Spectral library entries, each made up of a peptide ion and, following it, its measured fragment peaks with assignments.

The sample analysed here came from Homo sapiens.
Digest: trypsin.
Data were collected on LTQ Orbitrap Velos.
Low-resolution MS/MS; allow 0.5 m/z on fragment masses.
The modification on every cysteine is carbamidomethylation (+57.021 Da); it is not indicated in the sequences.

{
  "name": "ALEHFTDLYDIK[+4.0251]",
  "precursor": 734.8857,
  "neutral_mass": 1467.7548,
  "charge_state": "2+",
  "mass_to_charge": [249.1, 264.2, 379.3, 381.2, 382.2, 423.3, 451.2, 517.3, 542.3, 569.4, 570.3, 578.1, 578.8, 598.3, 633.7, 634.4, 642.1, 642.9, 655.4, 656.4, 699.5, 716.5, 717.4, 722.5, 723.4, 725.2, 726.0, 745.4, 796.5, 814.3, 815.4, 837.5, 869.4, 870.4, 871.4, 872.5, 892.2, 893.4, 927.4, 928.4, 977.6, 992.6, 1015.7, 1016.5, 1017.4, 1018.5, 1019.5, 1086.5, 1087.5, 1088.5, 1089.5, 1090.5, 1091.5, 1155.5, 1156.6, 1187.5, 1205.5, 1206.5, 1207.5, 1208.5, 1284.6, 1287.7, 1318.5, 1319.6],
  "int": [5, 21, 6, 29, 6, 7, 17, 6, 11, 10, 12, 67, 27, 26, 31, 17, 12, 40, 40, 11, 33, 46, 53, 44, 25, 49, 85, 15, 7, 37, 11, 7, 5, 9, 54, 14, 15, 7, 19, 7, 7, 10, 9, 8, 10, 62, 22, 18, 33, 19, 5, 17, 8, 23, 10, 7, 100, 54, 15, 8, 8, 6, 22, 10],
  "ion": ["", "y2", "y3", "", "", "a4", "b4", "", "y4", "y9-H2O++", "a5", "y9++", "", "b5", "", "", "", "y10++", "y5", "y5 13C", "y11++ or b6", "", "", "", "", "", "parent-H2O++", "", "b7-H2O", "b7", "b7 13C", "", "", "", "y7", "y7 13C", "", "", "b8", "b8 13C", "", "", "", "", "", "y8", "y8 13C", "", "", "", "", "b9", "b9 13C", "y9", "y9 13C", "b10-H2O", "b10", "b10 13C", "", "", "y10", "", "b11", "b11 13C"]
}
Confidence: 0.99

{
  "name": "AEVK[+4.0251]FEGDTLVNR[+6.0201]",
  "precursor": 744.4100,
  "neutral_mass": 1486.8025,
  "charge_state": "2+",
  "mass_to_charge": [232.2, 300.1, 311.1, 365.2, 367.2, 369.2, 394.2, 395.2, 403.2, 409.2, 432.3, 456.3, 466.2, 483.2, 485.2, 507.3, 529.3, 579.3, 580.3, 594.6, 595.3, 608.3, 631.3, 643.4, 644.4, 645.3, 709.2, 716.4, 722.0, 723.0, 726.3, 727.4, 732.2, 735.1, 780.4, 781.4, 787.9, 839.3, 844.0, 849.5, 880.3, 881.4, 908.7, 909.5, 910.5, 911.8, 914.2, 938.5, 986.5, 994.6, 995.5, 1009.3, 1023.3, 1024.1, 1056.4, 1057.4, 1058.4, 1114.8, 1153.4, 1154.4, 1188.5, 1189.6, 1193.5, 1285.5],
  "int": [3, 5, 3, 3, 3, 3, 5, 4, 3, 4, 6, 3, 4, 4, 3, 5, 5, 12, 11, 32, 15, 24, 11, 100, 98, 15, 21, 21, 23, 20, 86, 37, 26, 69, 28, 8, 6, 11, 7, 7, 21, 9, 13, 39, 11, 11, 10, 10, 5, 13, 9, 7, 5, 5, 59, 27, 5, 3, 4, 4, 7, 4, 5, 4],
  "ion": ["", "b3", "", "", "", "", "y3", "", "", "", "b4", "", "", "", "", "y4", "", "b5", "", "y10++", "", "y5", "", "", "", "", "y12++", "", "", "", "", "", "", "parent-H2O++", "y7", "y7 13C", "", "", "", "", "b8", "b8 13C", "", "y8", "y8 13C", "", "", "", "", "", "", "", "", "", "y9", "y9 13C", "", "", "", "", "y10", "y10 13C", "b11", ""]
}
Confidence: 0.99